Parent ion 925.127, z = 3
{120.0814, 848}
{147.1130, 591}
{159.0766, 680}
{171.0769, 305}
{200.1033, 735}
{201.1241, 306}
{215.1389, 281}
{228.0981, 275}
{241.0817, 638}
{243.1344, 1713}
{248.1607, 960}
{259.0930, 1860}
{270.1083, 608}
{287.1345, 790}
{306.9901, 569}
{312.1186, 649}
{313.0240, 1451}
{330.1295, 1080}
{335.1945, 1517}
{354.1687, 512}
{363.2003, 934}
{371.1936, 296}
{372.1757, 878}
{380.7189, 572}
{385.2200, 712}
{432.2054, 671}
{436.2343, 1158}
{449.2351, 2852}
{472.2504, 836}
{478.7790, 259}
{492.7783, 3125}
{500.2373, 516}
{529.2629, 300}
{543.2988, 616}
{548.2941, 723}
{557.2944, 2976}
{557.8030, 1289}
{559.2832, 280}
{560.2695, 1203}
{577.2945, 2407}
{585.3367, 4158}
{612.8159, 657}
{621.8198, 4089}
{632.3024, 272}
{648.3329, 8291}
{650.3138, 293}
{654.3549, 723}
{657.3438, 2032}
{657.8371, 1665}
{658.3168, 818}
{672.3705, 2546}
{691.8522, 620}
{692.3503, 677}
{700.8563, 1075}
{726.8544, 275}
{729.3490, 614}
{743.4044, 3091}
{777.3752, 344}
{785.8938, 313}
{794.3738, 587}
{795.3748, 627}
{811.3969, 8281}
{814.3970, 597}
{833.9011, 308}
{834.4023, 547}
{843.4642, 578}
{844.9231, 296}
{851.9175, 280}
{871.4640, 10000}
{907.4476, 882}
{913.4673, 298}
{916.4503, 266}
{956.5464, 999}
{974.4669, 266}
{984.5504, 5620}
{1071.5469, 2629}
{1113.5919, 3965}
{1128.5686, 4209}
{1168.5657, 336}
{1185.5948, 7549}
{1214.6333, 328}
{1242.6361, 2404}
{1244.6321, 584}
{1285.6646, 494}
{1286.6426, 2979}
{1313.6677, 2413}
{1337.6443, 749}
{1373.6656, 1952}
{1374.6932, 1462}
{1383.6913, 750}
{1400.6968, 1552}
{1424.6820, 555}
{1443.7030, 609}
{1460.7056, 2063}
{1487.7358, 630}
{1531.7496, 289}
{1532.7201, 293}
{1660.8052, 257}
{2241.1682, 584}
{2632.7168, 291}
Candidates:
- RVESISAQLEEASSTGGFLYAQNSTK: very strong, 99%
Calculated mass: 2772.3566 Da; Explained intensity: 86%; Backbone bonds with an ion: 22 of 25; Protein's organism: Homo sapiens; Neutral mass: 2772.359 Da; Order not fixed by the main ion series: R1-E3, F18-L19
Peak annotations: 120.0814 = immonium F, 147.1130 = y1, 159.0766 = internal SA, 200.1033 = internal AQ, 201.1241 = internal SI, 215.1389 = internal LE-CO, 241.0817 = internal EE-H2O, 243.1344 = internal LE, 248.1607 = y2, 259.0930 = internal EE, 287.1345 = internal SAQ, 312.1186 = internal EEA-H2O, 330.1295 = internal EEA, 335.1945 = y3, 354.1687 = internal LEE-H2O, 363.2003 = b7-H2O^2+, 371.1936 = internal QLE, 372.1757 = internal LEE, 385.2200 = b3, 432.2054 = y4-NH3, 436.2343 = b8^2+, 449.2351 = y4, 472.2504 = b4, 492.7783 = b9^2+, 500.2373 = internal QLEE, 548.2941 = b10-H2O^2+, 557.2944 = b10^2+, 559.2832 = y5-H2O, 560.2695 = y5-NH3, 577.2945 = y5, 585.3367 = b5, 612.8159 = b11-H2O^2+, 621.8198 = b11^2+, 648.3329 = y6, 654.3549 = b6-H2O, 657.3438 = b12^2+, 672.3705 = b6, 691.8522 = b13-H2O^2+, 692.3503 = b13-NH3^2+, 700.8563 = b13^2+, 743.4044 = b7, 785.8938 = b15-H2O^2+, 794.3738 = y7-NH3, 811.3969 = y7, 814.3970 = b16-H2O^2+, 843.4642 = a8, 851.9175 = b17^2+, 871.4640 = b8, 907.4476 = y8-NH3, 916.4503 = b18-H2O^2+, 984.5504 = b9, 1071.5469 = y9, 1113.5919 = b10, 1128.5686 = y10, 1168.5657 = y11-NH3, 1185.5948 = y11, 1214.6333 = a11, 1242.6361 = b11, 1286.6426 = y12, 1313.6677 = b12, 1373.6656 = y13, 1383.6913 = b13-NH3, 1400.6968 = b13, 1460.7056 = y14, 1487.7358 = b14, 1531.7496 = y15

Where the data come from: Source organism: Homo sapiens. The digesting enzyme was trypsin. The peptide ions were fragmented by HCD.